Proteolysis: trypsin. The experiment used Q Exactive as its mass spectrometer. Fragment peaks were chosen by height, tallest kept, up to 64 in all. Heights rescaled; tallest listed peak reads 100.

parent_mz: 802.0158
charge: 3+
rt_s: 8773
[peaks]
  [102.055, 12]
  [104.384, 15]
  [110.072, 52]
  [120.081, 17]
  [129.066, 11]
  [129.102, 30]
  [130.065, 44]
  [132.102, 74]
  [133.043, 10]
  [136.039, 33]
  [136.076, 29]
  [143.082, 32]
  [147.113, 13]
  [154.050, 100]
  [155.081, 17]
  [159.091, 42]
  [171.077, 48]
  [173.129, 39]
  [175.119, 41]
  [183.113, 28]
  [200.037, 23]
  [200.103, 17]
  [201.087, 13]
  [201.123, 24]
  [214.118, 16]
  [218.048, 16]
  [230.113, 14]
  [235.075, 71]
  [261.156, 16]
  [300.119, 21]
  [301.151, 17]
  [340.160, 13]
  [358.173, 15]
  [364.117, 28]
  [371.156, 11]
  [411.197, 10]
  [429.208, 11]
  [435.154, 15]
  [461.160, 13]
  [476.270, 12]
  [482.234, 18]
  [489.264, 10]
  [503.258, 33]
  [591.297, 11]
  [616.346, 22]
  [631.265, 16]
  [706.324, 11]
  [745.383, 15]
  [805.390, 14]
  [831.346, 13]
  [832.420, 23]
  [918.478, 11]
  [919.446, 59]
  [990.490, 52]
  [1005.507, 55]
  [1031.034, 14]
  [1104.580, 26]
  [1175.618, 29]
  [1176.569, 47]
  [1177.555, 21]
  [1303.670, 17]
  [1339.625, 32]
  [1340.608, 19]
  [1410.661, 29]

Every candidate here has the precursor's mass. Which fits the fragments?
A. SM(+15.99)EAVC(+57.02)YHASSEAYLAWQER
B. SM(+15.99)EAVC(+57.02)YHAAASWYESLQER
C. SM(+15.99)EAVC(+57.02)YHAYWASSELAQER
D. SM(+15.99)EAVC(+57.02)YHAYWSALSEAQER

Candidate C. The b and y ion matches total 6 for A, 6 for B, 13 for C and 10 for D.

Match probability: 99%
Assignments: 175.12 (y1), 503.26 (y4), 616.35 (y5), 745.38 (y6), 832.42 (y7), 919.45 (y8), 990.49 (y9), 1176.57 (y10), 1339.63 (y11), 1410.66 (y12), 235.08 (b2), 364.12 (b3), 435.15 (b4), 171.08 (b2-CH4SO), 300.12 (b3-CH4SO), 371.16 (b4-CH4SO), 461.16 (int. C(+57.02)YH), 102.06 (imm(E)), 110.07 (imm(H)), 133.04 (imm(C(cam))), 136.08 (imm(Y)), 159.09 (imm(W))
Likely also present: AGATGAAVSLVDDSEIK [z=2] - 129.07 (b2), 147.11 (y1), 200.10 (b3), 301.15 (b4), 358.17 (b5), 429.21 (b6), 476.27 (y4), 591.30 (y5), 706.32 (y6), 805.39 (y7), 918.48 (y8), 1005.51 (y9), 1104.58 (y10), 1175.62 (y11), 1303.67 (y13)